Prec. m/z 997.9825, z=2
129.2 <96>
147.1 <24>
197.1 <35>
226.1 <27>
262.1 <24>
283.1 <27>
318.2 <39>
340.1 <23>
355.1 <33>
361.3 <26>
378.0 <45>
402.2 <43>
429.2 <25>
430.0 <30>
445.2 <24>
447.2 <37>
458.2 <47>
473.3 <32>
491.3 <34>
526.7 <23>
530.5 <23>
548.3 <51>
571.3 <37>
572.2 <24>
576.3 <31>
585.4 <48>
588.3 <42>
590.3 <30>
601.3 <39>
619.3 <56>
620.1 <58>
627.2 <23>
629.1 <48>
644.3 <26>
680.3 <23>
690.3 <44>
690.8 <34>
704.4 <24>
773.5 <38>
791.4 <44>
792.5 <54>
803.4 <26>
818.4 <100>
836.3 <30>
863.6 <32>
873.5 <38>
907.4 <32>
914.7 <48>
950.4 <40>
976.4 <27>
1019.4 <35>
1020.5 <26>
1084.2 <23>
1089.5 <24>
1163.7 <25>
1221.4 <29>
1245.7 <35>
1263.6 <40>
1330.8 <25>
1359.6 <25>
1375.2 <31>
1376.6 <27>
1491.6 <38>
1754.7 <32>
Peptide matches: {"KIFDDLEDIDTAATEGNK": "confident"}
Theoretical neutral mass: 1993.9480 Da | Precursor error: +1.2 ppm | Bond coverage: 10 of 17 | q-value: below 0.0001 | Protein: Photosystem II protein PsbQ (Tery_1794, Q114M1) | Residues: 105-122 | Measured neutral mass: 1993.950 Da | Order taken from the database: K1-D4, D5-L6, E7-D8, G16-N17
Assigned peaks: 129.2 [y1-18] | 619.3 [y6 or b5] | 548.3 [y5] | 791.4 [y8] | 690.3 [y7] | 1263.6 [y12] | 601.3 [b5-18] | 318.2 [y3] | 1491.6 [y14] | 447.2 [y4] | 1019.4 [y10] | 1376.6 [y13 or b12] | 976.4 [b8] | 1020.5 [y10 13C] | 361.3 [a3] | 429.2 [y4-18] | 1359.6 [b12-17 or y13-17] | 704.4 [a6] | 147.1 [y1] | 1089.5 [b9]

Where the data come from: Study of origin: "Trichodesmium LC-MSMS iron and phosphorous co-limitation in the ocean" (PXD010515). Sampled organism(s): Trichodesmium erythraeum IMS101. Sample details: strain: IMS101. enzyme=trypsin. The instrument in this experiment was Orbitrap Fusion. Fragment m/z values are accurate only to about 0.5.